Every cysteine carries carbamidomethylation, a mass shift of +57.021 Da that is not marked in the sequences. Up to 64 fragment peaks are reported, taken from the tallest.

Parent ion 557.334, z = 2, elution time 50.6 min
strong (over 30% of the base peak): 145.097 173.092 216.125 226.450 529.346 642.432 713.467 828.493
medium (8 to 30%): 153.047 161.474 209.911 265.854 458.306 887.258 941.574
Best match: TAIDALAAVLR [firm]
Modifications: none
Chemical formula: C49H88N14O15
Calculated monoisotopic mass: 1112.6554 Da
Bonds covered: 6 of 10
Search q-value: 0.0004
Measured neutral mass: 1112.653 Da
Order taken from the database: T1-A2, A8-R11
Peak labels: y(4) (458.306); y(5) (529.346); y(6) (642.432); y(7) (713.467); y(8) (828.493); y(9) (941.574); b(2) (173.092); a(2) (145.097)

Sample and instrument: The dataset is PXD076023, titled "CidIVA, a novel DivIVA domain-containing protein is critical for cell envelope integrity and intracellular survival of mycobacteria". Experimental condition: organism: Mycobacterium smegmatis; material: cell lysate immunoprecipitate; treatment: anti-FLAG pull-down; time: 12 h growth. Digestion was done with trypsin. Spectra were recorded on orbitrap using HCD fragmentation.